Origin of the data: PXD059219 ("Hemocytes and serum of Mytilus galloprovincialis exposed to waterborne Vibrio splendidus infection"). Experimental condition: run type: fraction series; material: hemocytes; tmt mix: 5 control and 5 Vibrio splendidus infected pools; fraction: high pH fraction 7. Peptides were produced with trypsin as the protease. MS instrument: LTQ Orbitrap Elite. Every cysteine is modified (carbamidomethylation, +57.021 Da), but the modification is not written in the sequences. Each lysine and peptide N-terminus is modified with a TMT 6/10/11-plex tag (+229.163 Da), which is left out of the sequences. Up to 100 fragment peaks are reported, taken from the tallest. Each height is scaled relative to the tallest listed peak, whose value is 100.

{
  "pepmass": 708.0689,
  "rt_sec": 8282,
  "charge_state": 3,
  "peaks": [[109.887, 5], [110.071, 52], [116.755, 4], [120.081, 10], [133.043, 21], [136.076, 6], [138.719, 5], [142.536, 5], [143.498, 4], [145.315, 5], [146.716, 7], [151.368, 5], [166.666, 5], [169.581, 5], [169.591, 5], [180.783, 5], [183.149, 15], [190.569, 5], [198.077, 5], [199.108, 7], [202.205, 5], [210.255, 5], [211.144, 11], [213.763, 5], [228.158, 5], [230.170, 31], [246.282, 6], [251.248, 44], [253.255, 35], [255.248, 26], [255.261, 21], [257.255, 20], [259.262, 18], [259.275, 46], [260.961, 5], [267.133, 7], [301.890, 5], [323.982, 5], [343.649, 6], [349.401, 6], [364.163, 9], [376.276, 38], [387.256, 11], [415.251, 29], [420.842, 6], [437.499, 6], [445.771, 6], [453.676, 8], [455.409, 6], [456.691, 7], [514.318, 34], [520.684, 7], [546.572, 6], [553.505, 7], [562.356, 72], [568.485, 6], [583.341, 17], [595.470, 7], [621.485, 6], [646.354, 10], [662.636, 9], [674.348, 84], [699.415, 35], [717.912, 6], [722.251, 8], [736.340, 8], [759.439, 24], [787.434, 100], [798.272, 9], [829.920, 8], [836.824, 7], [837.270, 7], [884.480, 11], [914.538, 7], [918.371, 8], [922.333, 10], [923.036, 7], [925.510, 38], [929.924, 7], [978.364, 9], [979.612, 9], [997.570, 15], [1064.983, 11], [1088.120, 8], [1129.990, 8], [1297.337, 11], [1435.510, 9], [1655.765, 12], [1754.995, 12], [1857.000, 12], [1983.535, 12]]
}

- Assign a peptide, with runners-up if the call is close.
  GQVCLPIISPEHWK
Estimated confidence: confident, 99%

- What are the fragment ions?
  787.43: b5, 674.35: b4, 562.36: y2, 110.07: H immonium, 925.51: y5, 376.28: y1, 699.42: y3, 514.32: b3, 230.17: intact tag, 415.25: b2, 759.44: a5, 133.04: C(cam) immonium, 997.57: b7, 884.48: b6, 387.26: a2, 646.35: a4, 364.16: int. PEH

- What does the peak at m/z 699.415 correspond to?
  That's y3 at m/z 699.415, in other words the last 3 residues (HWK), charge 1+.

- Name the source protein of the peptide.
  E2 ubiquitin-conjugating enzyme (MGAL_10B004795, A0A8B6HL49), residues 83 to 96.